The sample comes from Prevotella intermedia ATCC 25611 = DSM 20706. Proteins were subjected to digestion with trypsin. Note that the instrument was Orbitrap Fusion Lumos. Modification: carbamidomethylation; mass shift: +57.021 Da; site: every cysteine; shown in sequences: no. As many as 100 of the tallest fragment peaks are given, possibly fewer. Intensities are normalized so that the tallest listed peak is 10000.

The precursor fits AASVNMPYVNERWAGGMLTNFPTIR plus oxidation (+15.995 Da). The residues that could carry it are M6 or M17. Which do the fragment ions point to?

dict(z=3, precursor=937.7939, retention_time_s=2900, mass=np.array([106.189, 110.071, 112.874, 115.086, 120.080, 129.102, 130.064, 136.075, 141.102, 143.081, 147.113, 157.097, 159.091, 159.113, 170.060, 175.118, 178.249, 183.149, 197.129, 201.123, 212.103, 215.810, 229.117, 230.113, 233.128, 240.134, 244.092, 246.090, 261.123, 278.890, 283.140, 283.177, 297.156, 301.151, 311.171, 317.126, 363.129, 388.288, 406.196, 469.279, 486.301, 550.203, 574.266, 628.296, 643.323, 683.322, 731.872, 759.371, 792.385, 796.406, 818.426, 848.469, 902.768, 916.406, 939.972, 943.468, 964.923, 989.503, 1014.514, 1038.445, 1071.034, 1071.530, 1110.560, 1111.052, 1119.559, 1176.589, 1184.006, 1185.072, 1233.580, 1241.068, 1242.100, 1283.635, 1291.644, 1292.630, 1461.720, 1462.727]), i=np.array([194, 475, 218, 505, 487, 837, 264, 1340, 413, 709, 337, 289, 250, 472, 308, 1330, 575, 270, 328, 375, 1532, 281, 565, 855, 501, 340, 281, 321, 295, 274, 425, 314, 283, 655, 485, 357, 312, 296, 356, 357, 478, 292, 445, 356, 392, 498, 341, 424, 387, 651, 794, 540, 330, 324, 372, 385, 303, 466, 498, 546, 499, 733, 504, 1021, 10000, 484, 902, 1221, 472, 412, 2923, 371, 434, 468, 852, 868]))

AASVNMPYVNERWAGGM(ox)LTNFPTIR, modified at M17. y14^2+ at 818.426, y18^2+ at 1071.034 and y19^2+ at 1119.559: consistent with M17, not with M6.

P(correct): 0.99
Annotation:
* 175.118 = y1
* 486.301 = y4
* 848.469 = y7
* 818.426 = y14^2+
* 939.972 = y16^2+
* 989.503 = y17^2+
* 1071.034 = y18^2+
* 1119.559 = y19^2+
* 1185.072 = y20^2+
* 1242.100 = y21^2+
* 1291.644 = y22^2+
* 143.081 = b2
* 230.113 = b3
* 574.266 = b6
* 469.279 = y4-NH3
* 1461.720 = y13-H2O
* 1462.727 = y13-NH3
* 1110.560 = y19-H2O^2+
* 1111.052 = y19-NH3^2+
* 1233.580 = y21-NH3^2+
* 212.103 = b3-H2O
* 311.171 = b4-H2O
* 115.086 = a2
* 233.128 = internal PY-CO
* 244.092 = internal NE
* 246.090 = internal NM
* 261.123 = internal PY
* 283.140 = internal SVN-H2O
* 301.151 = internal SVN
* 120.080 = imm F
* 136.075 = imm Y
* 159.091 = imm W
* 1071.530 = y18^2+ M+1